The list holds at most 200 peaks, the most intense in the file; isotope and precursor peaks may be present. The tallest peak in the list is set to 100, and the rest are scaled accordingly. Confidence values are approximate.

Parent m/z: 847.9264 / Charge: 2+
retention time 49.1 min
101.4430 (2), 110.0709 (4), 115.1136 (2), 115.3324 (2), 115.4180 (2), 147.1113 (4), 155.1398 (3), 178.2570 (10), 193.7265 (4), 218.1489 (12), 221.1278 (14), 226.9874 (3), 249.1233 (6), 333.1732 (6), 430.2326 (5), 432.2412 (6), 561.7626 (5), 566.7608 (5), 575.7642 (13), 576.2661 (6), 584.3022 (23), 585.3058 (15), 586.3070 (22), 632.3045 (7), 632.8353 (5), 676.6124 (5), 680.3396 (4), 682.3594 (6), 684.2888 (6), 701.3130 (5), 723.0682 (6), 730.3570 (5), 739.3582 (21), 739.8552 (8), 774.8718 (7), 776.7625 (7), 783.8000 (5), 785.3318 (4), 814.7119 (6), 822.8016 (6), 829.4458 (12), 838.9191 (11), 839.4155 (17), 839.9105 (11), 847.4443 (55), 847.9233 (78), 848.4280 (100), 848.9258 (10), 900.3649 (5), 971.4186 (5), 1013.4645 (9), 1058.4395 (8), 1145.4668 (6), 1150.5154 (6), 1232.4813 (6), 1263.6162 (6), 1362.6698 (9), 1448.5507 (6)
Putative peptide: EQDQIRNEHIVDAK
Estimated probability: 0.80
Other contenders: something else - 0.20
Neutral mass: 1693.838 Da
Labelled peaks:
| m/z | ion |
|---|---|
| 848.43 | p++ 13C |
| 847.92 | p++ |
| 739.36 | b12++ |
| 839.42 | p-NH3++ |
| 575.76 | b9++ |
| 218.15 | y2 |
| 839.91 | p-NH3++ 13C |
| 838.92 | p-H2O++ |
| 848.93 | p++ 13C2 |
| 1362.67 | b11 |
| 1013.46 | b8 |
| 739.86 | b12++ 13C |
| 774.87 | b13++ |
| 632.30 | b10++ |
| 1150.52 | b9 |
| 432.24 | y4 |
| 333.17 | y3 |
| 1263.62 | b10 |
| 576.27 | b9++ 13C |
| 730.36 | b12-H2O++ |
| 566.76 | b9-H2O++ |
| 110.07 | imm H |
| 147.11 | y1 |

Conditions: Sample conditions: organism: Saccharomyces cerevisiae. Digestion enzyme: trypsin. Fragmentation was done with HCD.